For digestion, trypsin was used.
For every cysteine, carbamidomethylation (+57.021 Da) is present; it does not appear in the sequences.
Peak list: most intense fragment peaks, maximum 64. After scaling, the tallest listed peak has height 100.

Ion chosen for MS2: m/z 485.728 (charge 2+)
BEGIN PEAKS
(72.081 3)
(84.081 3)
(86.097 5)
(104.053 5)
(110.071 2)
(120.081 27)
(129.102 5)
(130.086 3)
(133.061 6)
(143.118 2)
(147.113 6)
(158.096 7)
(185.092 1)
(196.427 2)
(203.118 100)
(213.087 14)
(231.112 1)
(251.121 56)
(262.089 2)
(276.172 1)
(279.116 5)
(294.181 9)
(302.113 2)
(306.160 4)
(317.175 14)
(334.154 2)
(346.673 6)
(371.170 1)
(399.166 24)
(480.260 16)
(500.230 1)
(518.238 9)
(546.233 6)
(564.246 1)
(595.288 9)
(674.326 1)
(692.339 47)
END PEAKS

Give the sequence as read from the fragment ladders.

Given a precursor m/z of 485.728 and a charge of 2+, the neutral mass equals 969.441 Da.

y series (read from the C-terminus; start 19.018, water plus a proton):
y1 147.113: +128.095 = K
y2 294.181: +147.068 = F
y3 480.260: +186.079 = W
y4 595.288: +115.028 = D
y5 692.339: +97.051 = P
Going from the last y ion to the whole peptide (MH+): 278.11 = possibly D + Y, or F + M

Combined: {278.11}PDWFK. These steps give only the mass of each gap.

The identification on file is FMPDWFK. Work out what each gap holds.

- FM: calculated 278.109, observed 278.11
Its calculated mass is 969.442 Da, and the precursor gives 969.441.

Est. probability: 0.99
Assigned peaks: [(147.113, "y1"), (294.181, "y2"), (480.260, "y3"), (595.288, "y4"), (692.339, "y5"), (346.673, "y5(2+)"), (279.116, "b2"), (129.102, "y1-H2O"), (130.086, "y1-NH3"), (276.172, "y2-H2O"), (674.326, "y5-H2O"), (251.121, "a2"), (185.092, "int PD-CO"), (213.087, "int PD"), (302.113, "int DW"), (306.160, "int WF-CO"), (334.154, "int WF"), (399.166, "int PDW"), (546.233, "int PDWF"), (84.081, "Imm-K-NH3"), (104.053, "Imm-M"), (120.081, "Imm-F")]